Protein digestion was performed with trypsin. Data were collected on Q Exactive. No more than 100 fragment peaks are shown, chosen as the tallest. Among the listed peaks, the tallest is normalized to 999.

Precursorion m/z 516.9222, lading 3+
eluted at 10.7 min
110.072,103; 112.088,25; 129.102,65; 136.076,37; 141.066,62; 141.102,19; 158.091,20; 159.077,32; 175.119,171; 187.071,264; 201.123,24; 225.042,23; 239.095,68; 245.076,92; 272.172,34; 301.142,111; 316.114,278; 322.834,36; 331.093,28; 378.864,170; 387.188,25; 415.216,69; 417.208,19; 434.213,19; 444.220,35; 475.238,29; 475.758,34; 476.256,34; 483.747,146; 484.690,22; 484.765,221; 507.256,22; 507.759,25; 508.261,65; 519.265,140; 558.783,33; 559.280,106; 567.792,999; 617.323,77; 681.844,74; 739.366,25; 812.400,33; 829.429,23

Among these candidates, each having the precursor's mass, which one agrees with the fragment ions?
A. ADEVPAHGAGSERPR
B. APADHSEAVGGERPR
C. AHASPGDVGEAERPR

The answer is ADEVPAHGAGSERPR, option A.

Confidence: confident, 99%
Interpreted peaks: {"imm. H": 110.072, "imm. R-NH3": 112.088, "y1-NH3": 158.091, "a2": 159.077, "y1": 175.119, "b2": 187.071, "internal-DE": 245.076, "y2": 272.172, "b3": 316.114, "y8++": 415.216, "internal-PAHGA": 434.213, "y9-NH3++": 475.238, "y9++": 483.747, "y10++": 519.265, "y11-H2O++": 558.783, "y11-NH3++": 559.280, "y11++": 567.792, "y12++": 617.323, "y13++": 681.844, "y14++": 739.366, "y8-NH3": 812.400, "y8": 829.429}